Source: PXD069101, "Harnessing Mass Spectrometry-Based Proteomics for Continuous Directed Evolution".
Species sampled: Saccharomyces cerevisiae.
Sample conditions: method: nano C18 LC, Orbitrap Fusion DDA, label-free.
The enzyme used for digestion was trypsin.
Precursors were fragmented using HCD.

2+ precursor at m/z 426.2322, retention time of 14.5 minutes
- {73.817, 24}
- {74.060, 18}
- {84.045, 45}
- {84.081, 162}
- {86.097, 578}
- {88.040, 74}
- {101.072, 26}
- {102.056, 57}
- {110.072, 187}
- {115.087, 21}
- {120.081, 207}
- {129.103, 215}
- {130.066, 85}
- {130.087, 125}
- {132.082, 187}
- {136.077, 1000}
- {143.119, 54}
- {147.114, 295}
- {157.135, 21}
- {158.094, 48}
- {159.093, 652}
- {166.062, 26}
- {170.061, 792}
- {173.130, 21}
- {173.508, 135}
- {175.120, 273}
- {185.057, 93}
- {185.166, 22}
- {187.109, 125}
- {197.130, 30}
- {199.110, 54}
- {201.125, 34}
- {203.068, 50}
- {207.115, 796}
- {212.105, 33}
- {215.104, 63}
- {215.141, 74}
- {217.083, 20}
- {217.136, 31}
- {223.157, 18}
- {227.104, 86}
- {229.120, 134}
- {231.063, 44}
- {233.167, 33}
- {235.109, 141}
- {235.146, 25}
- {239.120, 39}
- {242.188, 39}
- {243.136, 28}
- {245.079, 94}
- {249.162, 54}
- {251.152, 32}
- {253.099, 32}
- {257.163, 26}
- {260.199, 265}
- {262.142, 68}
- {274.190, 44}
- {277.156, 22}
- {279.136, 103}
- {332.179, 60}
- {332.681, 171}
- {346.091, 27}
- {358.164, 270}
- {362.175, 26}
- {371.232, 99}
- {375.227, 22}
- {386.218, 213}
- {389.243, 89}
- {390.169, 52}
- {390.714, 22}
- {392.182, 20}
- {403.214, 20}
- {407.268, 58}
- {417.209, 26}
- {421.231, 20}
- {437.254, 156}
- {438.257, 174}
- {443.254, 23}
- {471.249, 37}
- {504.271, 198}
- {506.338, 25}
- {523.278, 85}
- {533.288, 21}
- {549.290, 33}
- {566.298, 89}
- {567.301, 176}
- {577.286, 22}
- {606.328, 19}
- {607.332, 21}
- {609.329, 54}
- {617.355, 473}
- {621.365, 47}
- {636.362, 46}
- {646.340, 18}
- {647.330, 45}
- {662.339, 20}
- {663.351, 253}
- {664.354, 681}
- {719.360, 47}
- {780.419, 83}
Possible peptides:
* AYLDELK (99%)
Mods: none; Calculated monoisotopic mass: 850.4436 Da; Explained intensity: 42%; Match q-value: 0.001; Taxon: Saccharomyces cerevisiae; Residues the ladder does not order: none
Ion assignments:
| m/z | ion |
|---|---|
| 147.114 | y1 |
| 260.199 | y2 |
| 389.243 | y3 |
| 504.271 | y4 |
| 617.355 | y5 |
| 780.419 | y6 |
| 390.714 | y6++ |
| 235.109 | b2 |
| 129.103 | y1-H2O |
| 130.087 | y1-NH3 |
| 242.188 | y2-H2O |
| 371.232 | y3-H2O |
| 207.115 | a2 |
| 358.164 | LDE internal |
| 392.182 | YLD internal |
| 471.249 | LDEL internal |
| 84.045 | Imm-E-H2O |
| 84.081 | Imm-K-NH3 |
| 86.097 | Imm-L/I |
| 88.040 | Imm-D |
| 102.056 | Imm-E |
| 136.077 | Imm-Y |